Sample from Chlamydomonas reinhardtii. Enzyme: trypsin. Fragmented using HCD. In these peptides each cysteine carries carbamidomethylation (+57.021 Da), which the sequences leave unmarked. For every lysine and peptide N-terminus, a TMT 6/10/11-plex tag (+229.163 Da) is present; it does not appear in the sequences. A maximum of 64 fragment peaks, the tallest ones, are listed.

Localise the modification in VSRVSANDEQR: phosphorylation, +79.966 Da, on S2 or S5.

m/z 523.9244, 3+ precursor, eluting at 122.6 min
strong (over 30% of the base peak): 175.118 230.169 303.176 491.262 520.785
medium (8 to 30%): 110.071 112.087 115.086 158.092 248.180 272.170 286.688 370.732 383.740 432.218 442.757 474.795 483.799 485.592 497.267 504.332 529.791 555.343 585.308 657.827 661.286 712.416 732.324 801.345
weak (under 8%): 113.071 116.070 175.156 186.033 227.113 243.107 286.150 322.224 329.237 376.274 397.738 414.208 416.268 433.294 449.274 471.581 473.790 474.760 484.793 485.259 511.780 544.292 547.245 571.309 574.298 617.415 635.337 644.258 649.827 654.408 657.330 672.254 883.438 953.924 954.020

Site = S5; peptide = VSRVS[Phospho]ANDEQR. b3++ at 286.688 and b2+ at 416.268: consistent with S5, not with S2.

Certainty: secure
Peak annotations:
175.12	y1+
303.18	y2+
432.22	y3+
547.25	y4+
661.29	y5+
732.32	y6+
329.24	b1+
416.27	b2+
286.69	b3++
158.09	y1-NH3+
286.15	y2-NH3+
414.21	y3-H2O+
644.26	y5-NH3+
801.35	y7-H3PO4+
555.34	b3-NH3+
654.41	b4-NH3+
370.73	b5-H3PO4++
520.79	b8-H3PO4++
585.31	b9-H3PO4++
491.26	p-H3PO4+++
112.09	imm. R-NH3
230.17	whole tag